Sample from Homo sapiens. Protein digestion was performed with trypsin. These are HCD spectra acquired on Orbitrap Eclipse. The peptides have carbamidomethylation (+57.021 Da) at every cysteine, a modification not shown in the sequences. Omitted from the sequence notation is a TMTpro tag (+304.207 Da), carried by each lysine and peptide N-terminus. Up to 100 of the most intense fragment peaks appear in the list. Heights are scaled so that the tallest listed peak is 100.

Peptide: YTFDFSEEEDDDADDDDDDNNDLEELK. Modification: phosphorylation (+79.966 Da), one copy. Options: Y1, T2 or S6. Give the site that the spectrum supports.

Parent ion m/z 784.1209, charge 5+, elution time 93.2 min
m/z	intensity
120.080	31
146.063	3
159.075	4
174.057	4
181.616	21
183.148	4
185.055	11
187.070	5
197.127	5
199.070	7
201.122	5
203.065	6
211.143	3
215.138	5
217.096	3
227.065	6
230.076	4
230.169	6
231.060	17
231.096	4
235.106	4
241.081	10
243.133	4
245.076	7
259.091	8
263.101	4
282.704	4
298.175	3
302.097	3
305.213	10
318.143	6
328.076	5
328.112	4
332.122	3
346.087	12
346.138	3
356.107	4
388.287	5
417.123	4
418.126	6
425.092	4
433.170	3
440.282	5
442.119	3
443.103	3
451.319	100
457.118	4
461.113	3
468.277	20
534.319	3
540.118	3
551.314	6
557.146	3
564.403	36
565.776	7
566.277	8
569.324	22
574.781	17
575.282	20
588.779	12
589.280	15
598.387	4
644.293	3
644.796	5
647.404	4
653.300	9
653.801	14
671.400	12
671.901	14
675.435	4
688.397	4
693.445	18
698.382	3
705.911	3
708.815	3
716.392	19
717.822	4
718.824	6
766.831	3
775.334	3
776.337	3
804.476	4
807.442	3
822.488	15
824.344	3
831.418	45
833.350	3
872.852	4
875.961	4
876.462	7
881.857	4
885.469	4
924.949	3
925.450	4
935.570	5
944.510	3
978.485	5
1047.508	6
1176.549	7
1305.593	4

Position of the modification: S6. Written out: YTFDFS(ph)EEEDDDADDDDDDNNDLEELK. With the modification on S6 there is a fit to b2 at 569.324, b3 at 716.392 and b4 at 831.418; with it on T2 there is not. b1 at 468.277, b2 at 569.324 and b4 at 831.418 can be explained by S6 but not by Y1.

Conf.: high, 99%
Peak assignments: {"451.319": "y1", "564.403": "y2", "282.704": "y2^2+", "693.445": "y3", "822.488": "y4", "935.570": "y5", "468.277": "b1", "569.324": "b2", "716.392": "b3", "831.418": "b4", "978.485": "b5", "675.435": "y3-H2O", "804.476": "y4-H2O", "551.314": "b2-H2O", "698.382": "b3-H2O", "1047.508": "b6-H3PO4", "1176.549": "b7-H3PO4", "1305.593": "b8-H3PO4", "440.282": "a1", "688.397": "a3", "159.075": "int. DA-CO", "187.070": "int. DA", "203.065": "int. DD-CO", "215.138": "int. LE-CO", "227.065": "int. ED-H2O", "230.076": "int. DN", "231.060": "int. DD", "231.096": "int. EE-CO", "235.106": "int. FD-CO", "241.081": "int. EE-H2O", "243.133": "int. LE", "245.076": "int. ED", "259.091": "int. EE", "263.101": "int. FD", "302.097": "int. DDA", "346.087": "int. DDD", "417.123": "int. DDDA", "461.113": "int. DDDD", "120.080": "Imm-F", "305.213": "intact tag"}